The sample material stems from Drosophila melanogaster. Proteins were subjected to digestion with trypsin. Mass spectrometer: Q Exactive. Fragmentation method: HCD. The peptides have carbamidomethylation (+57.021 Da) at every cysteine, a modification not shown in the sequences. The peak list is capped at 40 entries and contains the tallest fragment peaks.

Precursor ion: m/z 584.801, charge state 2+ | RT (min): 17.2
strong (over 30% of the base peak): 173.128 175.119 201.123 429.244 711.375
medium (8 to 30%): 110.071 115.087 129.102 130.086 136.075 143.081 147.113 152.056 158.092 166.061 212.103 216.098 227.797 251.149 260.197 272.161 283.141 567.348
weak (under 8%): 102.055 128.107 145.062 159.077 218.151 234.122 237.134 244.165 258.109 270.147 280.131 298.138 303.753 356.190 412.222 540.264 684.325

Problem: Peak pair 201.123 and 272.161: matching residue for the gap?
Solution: The gap equals 71.038 and corresponds to alanine (A), which has a residue mass of 71.037.

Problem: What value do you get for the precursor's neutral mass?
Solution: 1167.587 Da, from (m/z − 1.00728) × 2.

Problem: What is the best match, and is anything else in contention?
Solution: SIAADPGQPNAK
Match confidence: 99%

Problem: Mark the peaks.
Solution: 115.087 (internal AA-CO); 129.102 (y1-H2O); 130.086 (y1-NH3); 143.081 (internal AA); 147.113 (y1); 173.128 (a2); 201.123 (b2); 212.103 (internal PN); 218.151 (y2); 244.165 (a3); 258.109 (internal AAD); 272.161 (b3); 283.141 (internal PGQ); 356.190 (y7++); 412.222 (y4-NH3); 429.244 (y4); 711.375 (y7)

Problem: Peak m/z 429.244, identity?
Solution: What appears at m/z 429.244 is y4, namely the last 4 residues (PNAK), charge 1+.

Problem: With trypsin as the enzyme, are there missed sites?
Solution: Zero missed sites.

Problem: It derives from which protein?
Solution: Rhea, isoform B (rhea, Q9VSL8), residues 1331 to 1342; the same sequence is also encoded elsewhere (other genes: 1).